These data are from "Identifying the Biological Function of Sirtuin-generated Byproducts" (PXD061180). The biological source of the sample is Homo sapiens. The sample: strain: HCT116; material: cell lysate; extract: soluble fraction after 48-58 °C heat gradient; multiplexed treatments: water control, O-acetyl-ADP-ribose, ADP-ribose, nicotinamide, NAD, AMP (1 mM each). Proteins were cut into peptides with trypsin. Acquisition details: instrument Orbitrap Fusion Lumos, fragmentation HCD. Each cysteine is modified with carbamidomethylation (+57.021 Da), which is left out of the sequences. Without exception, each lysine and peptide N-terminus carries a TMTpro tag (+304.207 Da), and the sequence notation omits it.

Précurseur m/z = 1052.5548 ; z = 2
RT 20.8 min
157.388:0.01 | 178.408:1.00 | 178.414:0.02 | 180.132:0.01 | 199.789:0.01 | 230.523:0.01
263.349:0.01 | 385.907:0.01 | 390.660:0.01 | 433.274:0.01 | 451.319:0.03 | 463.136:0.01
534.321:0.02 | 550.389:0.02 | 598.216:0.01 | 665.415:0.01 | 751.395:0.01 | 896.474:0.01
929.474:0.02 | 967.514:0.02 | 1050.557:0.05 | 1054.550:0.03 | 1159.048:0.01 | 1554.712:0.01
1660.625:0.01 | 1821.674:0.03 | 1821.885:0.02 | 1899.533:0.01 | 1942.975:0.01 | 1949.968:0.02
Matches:
1. QTFNTASPCQDVK, probability 0.90
Mods: only the fixed ones
Molecular formula: C78[13C]14H148N20[15N]4O29S
Share of listed intensity explained: 14%
Bond coverage: 8 of 12
Neutral mass: 2103.095 Da
Cleavage: one end was not made by the enzyme
Assigned peaks:
157.388:0.01 = ? | 178.408:1.00 = ? | 178.414:0.02 = ? | 180.132:0.01 = ? | 199.789:0.01 = ? | 230.523:0.01 = ?
263.349:0.01 = ? | 385.907:0.01 = ? | 390.660:0.01 = ? | 433.274:0.01 = b1 | 451.319:0.03 = y1 | 463.136:0.01 = ?
534.321:0.02 = b2 | 550.389:0.02 = y2 | 598.216:0.01 = ? | 665.415:0.01 = y3 | 751.395:0.01 = ? | 896.474:0.01 = b5
929.474:0.02 = ? | 967.514:0.02 = b6 | 1050.557:0.05 = y6 | 1054.550:0.03 = b7 | 1159.048:0.01 = ? | 1554.712:0.01 = b11
1660.625:0.01 = ? | 1821.674:0.03 = ? | 1821.885:0.02 = ? | 1899.533:0.01 = ? | 1942.975:0.01 = ? | 1949.968:0.02 = ?